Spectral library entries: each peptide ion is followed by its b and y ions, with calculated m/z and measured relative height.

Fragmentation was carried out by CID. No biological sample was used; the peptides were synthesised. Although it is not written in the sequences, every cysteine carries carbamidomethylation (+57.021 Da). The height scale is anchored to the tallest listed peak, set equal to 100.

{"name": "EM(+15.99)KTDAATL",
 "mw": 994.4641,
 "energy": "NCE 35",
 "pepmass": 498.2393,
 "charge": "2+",
 "mz": [233.150, 253.618, 277.085, 304.187, 311.131, 360.200, 375.224, 432.692, 490.251, 506.228, 591.298, 621.255, 692.292, 719.393, 763.329, 864.377, 866.429],
 "h": [100, 1, 4, 15, 1, 1, 3, 97, 46, 1, 4, 4, 4, 17, 19, 7, 1],
 "label": ["y2", "b4++", "b2", "y3", "b5++", "y7++", "y4", "b8++", "y5", "b4", "y6", "b5", "b6", "y7", "b7", "b8", "y8"]}

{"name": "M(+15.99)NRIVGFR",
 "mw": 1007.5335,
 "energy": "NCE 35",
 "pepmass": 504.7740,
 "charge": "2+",
 "mz": [175.119, 239.642, 262.086, 266.139, 296.184, 315.673, 322.187, 344.184, 374.235, 379.209, 418.187, 431.256, 478.277, 531.271, 591.361, 630.339, 687.361, 747.462, 834.429, 861.505],
 "h": [62, 4, 20, 9, 7, 4, 13, 13, 22, 53, 50, 28, 100, 15, 54, 51, 25, 11, 59, 51],
 "label": ["y1", "y4++", "b2", "b4++", "y5++", "b5++", "y2", "b6++", "y6++", "y3", "b3", "y7++", "y4", "b4", "y5", "b5", "b6", "y6", "b7", "y7"]}

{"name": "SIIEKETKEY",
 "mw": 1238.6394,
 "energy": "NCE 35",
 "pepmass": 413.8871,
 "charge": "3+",
 "mz": [182.081, 201.123, 270.637, 286.176, 311.124, 314.207, 335.158, 350.697, 399.206, 439.219, 443.250, 463.727, 465.269, 520.269, 529.790, 540.266, 571.345, 576.811, 669.309, 700.388, 797.404, 926.447],
 "h": [1, 8, 1, 1, 1, 1, 1, 1, 1, 1, 1, 2, 1, 100, 1, 1, 1, 1, 1, 1, 1, 1],
 "label": ["y1", "b2", "y4++", "b5++", "y2", "b3", "y5++", "b6++", "y6++", "y3", "b4", "y7++", "b8++", "y8++", "b9++", "y4", "b5", "y9++", "y5", "b6", "y6", "y7"]}

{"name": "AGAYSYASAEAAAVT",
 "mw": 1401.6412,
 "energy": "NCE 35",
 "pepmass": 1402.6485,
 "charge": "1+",
 "mz": [432.245, 561.288, 613.262, 632.325, 684.299, 719.357, 771.331, 790.394, 842.368, 953.457, 971.411, 1040.490, 1042.448, 1113.485, 1184.522, 1203.553, 1274.590, 1283.590, 1331.611],
 "h": [1, 1, 1, 1, 1, 1, 1, 1, 2, 3, 5, 1, 12, 25, 46, 1, 1, 100, 1],
 "label": ["y5", "y6", "b6", "y7", "b7", "y8", "b8", "y9", "b9", "y10", "b10", "y11", "b11", "b12", "b13", "y12", "y13", "b14", "y14"]}

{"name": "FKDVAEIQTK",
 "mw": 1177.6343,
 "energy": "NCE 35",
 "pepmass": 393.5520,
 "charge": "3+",
 "mz": [138.589, 147.113, 188.613, 196.102, 245.155, 245.637, 248.160, 276.171, 281.155, 309.676, 345.676, 376.219, 391.198, 402.219, 452.243, 466.248, 489.303, 490.266, 516.290, 516.772, 561.303, 618.346, 689.383, 690.346, 788.451, 803.430, 903.478, 931.488],
 "h": [1, 4, 1, 1, 36, 5, 16, 4, 59, 10, 79, 48, 1, 13, 3, 10, 100, 43, 12, 12, 36, 92, 3, 32, 1, 1, 1, 1],
 "label": ["b2++", "y1", "y3++", "b3++", "y4++", "b4++", "y2", "b2", "b5++", "y5++", "b6++", "y3", "b3", "b7++", "y8++", "b8++", "y4", "b4", "y9++", "b9++", "b5", "y5", "y6", "b6", "y7", "b7", "y8", "b8"]}

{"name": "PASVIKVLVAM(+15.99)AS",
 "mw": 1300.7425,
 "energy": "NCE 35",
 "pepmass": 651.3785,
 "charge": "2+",
 "mz": [256.129, 324.122, 355.198, 395.159, 417.741, 454.302, 468.282, 474.283, 489.821, 494.228, 523.818, 563.339, 567.334, 596.377, 598.857, 602.852, 607.312, 695.445, 706.380, 808.529, 834.475, 907.598, 947.559, 978.635, 1046.628, 1125.670, 1133.660, 1196.707, 1204.697],
 "h": [5, 12, 14, 34, 1, 1, 34, 1, 3, 46, 1, 31, 13, 10, 78, 1, 20, 21, 8, 93, 25, 100, 28, 32, 5, 6, 19, 1, 2],
 "label": ["b3", "y3", "b4", "y4", "y8++", "b9++", "b5", "y9++", "b10++", "y5", "y10++", "b11++", "y11++", "b6", "b12++", "y12++", "y6", "b7", "y7", "b8", "y8", "b9", "y9", "b10", "y10", "b11", "y11", "b12", "y12"]}

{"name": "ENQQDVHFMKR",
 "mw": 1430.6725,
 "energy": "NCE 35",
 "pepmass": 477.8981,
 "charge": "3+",
 "mz": [152.111, 175.119, 217.631, 244.093, 291.165, 303.214, 359.694, 372.151, 409.229, 426.186, 466.742, 499.720, 500.210, 530.771, 565.240, 581.323, 594.801, 615.237, 629.288, 651.822, 714.305, 718.382, 817.450, 932.477, 998.433, 1060.536, 1129.473],
 "h": [1, 2, 1, 1, 2, 1, 8, 2, 21, 1, 100, 1, 1, 24, 1, 3, 12, 3, 3, 4, 1, 1, 1, 1, 1, 1, 1],
 "label": ["y2++", "y1", "y3++", "b2", "y4++", "y2", "y5++", "b3", "y6++", "b7++", "y7++", "b8++", "b4", "y8++", "b9++", "y4", "y9++", "b5", "b10++", "y10++", "b6", "y5", "y6", "y7", "b8", "y8", "b9"]}

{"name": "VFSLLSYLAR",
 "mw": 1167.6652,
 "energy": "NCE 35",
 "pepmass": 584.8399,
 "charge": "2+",
 "mz": [175.119, 246.156, 247.144, 305.171, 334.176, 359.240, 361.713, 418.255, 447.260, 461.771, 522.303, 535.306, 560.344, 609.336, 647.376, 722.420, 810.440, 835.504, 922.536, 923.524, 994.561, 1069.604],
 "h": [1, 3, 8, 1, 8, 7, 1, 2, 9, 9, 24, 10, 52, 100, 7, 38, 4, 9, 41, 17, 3, 1],
 "label": ["y1", "y2", "b2", "y5++", "b3", "y3", "y6++", "y7++", "b4", "y8++", "y4", "y9++", "b5", "y5", "b6", "y6", "b7", "y7", "y8", "b8", "b9", "y9"]}